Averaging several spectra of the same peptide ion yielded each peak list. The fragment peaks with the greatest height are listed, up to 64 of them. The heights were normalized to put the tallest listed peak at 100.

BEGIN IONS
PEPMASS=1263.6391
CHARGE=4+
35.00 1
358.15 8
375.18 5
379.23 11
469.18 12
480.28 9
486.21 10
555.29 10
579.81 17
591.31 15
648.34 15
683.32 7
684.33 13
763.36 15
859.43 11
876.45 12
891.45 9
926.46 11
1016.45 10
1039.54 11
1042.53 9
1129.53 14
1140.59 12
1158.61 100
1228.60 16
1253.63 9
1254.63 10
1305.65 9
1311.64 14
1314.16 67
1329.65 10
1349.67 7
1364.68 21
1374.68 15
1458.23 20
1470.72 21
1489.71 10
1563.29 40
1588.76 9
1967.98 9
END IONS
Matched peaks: 358.15 = int WNG; 486.21 = int WNGQ; 555.29 = int PPNFV; 579.81 = y13 2+; 591.31 = y7; 684.33 = int PPNFVE; 763.36 = y9; 876.45 = y26 3+; 891.45 = y10; 1016.45 = b8; 1129.53 = b9; 1140.59 = y13-H2O; 1158.61 = y13; 1228.60 = b10; 1305.65 = y26-NH3 2+; 1311.64 = b11-H2O; 1314.16 = y26 2+; 1329.65 = b11; 1364.68 = y27 2+; 1374.68 = y15; 1489.71 = y16; 1588.76 = y17
Call: WLLDQAEC(+57.02)IVTLWNGQPISVTPPNFVELEIVDTDPGLKGDTAGTGGK
ID confidence: highly likely, 90%
Alternatives: n/a
Mods: carbamidomethylation on C8 | Elemental formula: C226H352N56O73S | Monoisotopic mass: 5050.5274 Da | Matched intensity: 66% | Cleavages seen: 13 of 46

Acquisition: Sample from Escherichia coli. The fragmentation method was HCD.